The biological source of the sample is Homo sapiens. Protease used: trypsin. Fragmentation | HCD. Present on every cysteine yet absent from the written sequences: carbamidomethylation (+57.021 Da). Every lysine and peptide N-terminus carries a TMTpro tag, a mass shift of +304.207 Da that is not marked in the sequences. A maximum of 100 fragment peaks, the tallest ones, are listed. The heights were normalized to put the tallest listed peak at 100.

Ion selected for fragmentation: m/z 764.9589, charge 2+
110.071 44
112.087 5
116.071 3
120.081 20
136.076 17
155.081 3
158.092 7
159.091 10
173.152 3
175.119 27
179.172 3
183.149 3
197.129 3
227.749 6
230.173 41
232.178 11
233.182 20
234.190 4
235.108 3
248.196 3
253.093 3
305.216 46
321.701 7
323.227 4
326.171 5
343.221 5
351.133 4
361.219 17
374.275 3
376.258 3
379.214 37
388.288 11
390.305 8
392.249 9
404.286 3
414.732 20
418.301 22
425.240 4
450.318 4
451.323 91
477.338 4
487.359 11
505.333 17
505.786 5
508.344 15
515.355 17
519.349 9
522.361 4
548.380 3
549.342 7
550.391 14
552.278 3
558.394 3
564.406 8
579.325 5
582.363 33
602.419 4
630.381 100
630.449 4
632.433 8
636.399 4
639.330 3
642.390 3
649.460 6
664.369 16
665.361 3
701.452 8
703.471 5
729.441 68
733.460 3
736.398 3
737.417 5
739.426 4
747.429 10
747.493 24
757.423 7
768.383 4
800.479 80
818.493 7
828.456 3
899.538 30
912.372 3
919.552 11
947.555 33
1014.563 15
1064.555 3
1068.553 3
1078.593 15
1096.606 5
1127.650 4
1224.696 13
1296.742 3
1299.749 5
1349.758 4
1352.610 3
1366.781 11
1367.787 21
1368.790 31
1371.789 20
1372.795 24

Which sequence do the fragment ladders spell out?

The precursor sits at m/z 764.9589 with charge 2+, so the neutral mass is 1527.903 Da.

Take water plus a proton (19.018) as the start and read the y series from the C-terminus:
y1 451.323: +432.305 = K(+304.21)
y2 582.363: +131.040 = M
y(n) 899.538: +317.175 = an open gap
y(n) 1014.563: +115.025 = D
y(n) 1127.650: +113.087 = L/I
Last y ion to MH+: 401.26 = P with the terminal +304.21

Reading from the N-terminal end, the b series starts at a proton (1.007):
b2 515.355: +514.348 = a gap consistent with L/I + P, after taking off the terminal +304.21
b3 630.381: +115.026 = D
b4 729.441: +99.060 = V
b5 800.479: +71.038 = A
b6 947.555: +147.076 = F
b7 1078.593: +131.038 = M
End of the b ladder to MH+ - H2O: 432.31 = K(+304.21)

The spectrum matches PLDVAFMK, whose calculated mass is 1527.898 Da. These steps cannot tell L from I.

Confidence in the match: high
Fragment annotation:
imm(F)	120.081
tag ion	305.216
a1	374.275
y1	451.323
a2	487.359
b2	515.355
y2	582.363
b3	630.381
a4	701.452
b4	729.441
b5	800.479
y5	899.538
b6	947.555
y6	1014.563
b7	1078.593
y7	1127.650